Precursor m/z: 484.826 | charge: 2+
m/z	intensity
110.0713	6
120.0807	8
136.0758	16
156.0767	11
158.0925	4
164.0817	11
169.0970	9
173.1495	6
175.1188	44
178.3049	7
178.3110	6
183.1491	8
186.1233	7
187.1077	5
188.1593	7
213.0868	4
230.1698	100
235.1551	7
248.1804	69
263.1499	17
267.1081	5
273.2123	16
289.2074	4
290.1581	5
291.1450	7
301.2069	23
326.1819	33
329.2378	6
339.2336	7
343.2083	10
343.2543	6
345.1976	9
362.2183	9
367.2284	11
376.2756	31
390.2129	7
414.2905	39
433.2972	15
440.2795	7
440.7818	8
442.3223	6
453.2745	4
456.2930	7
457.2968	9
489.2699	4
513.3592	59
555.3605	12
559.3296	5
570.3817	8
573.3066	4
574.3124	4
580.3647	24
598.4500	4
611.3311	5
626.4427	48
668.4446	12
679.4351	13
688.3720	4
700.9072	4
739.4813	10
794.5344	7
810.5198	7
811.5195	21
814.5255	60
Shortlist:
* [+229.1629]-ALVLPAR 0.95
Modifications: a TMT 6/10/11-plex tag on the N-terminus
Chemical formula: C42[13C]4H82N11[15N]O10
Matched intensity: 44%
Bond coverage: 5 of 6
Source protein: Collagen alpha-3(VI) chain (Col6a3, E9PWQ3)
Taxon: Mus musculus
What each peak is:
110.0713	6	?
120.0807	8	?
136.0758	16	?
156.0767	11	?
158.0925	4	y_1-NH3
164.0817	11	?
169.0970	9	?
173.1495	6	?
175.1188	44	y_1
178.3049	7	?
178.3110	6	?
183.1491	8	?
186.1233	7	?
187.1077	5	?
188.1593	7	?
213.0868	4	?
230.1698	100	intact tag
235.1551	7	?
248.1804	69	?
263.1499	17	?
267.1081	5	?
273.2123	16	a_1
289.2074	4	?
290.1581	5	?
291.1450	7	?
301.2069	23	b_1
326.1819	33	y_3-NH3
329.2378	6	?
339.2336	7	?
343.2083	10	y_3
343.2543	6	?
345.1976	9	?
362.2183	9	?
367.2284	11	?
376.2756	31	?
390.2129	7	?
414.2905	39	b_2
433.2972	15	?
440.2795	7	?
440.7818	8	?
442.3223	6	?
453.2745	4	?
456.2930	7	y_4
457.2968	9	?
489.2699	4	?
513.3592	59	b_3
555.3605	12	y_5
559.3296	5	?
570.3817	8	?
573.3066	4	?
574.3124	4	?
580.3647	24	?
598.4500	4	a_4
611.3311	5	?
626.4427	48	b_4
668.4446	12	y_6
679.4351	13	?
688.3720	4	?
700.9072	4	?
739.4813	10	?
794.5344	7	b_6
810.5198	7	?
811.5195	21	?
814.5255	60	?

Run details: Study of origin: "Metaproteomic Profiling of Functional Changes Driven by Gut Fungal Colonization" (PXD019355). Organism(s): Mus musculus. Gnotobiotic mice were colonized with a bacterial consortium, a fungal consortium, both, or kept germ-free to study how gut fungi change the host proteome. Jejunal tissue was analysed with TMT 6-plex labelling, with several samples mixed in each run. The sample: material: jejunal tissue. Enzyme used for proteolysis: trypsin. MS instrument: Orbitrap Fusion Lumos | fragmentation: HCD.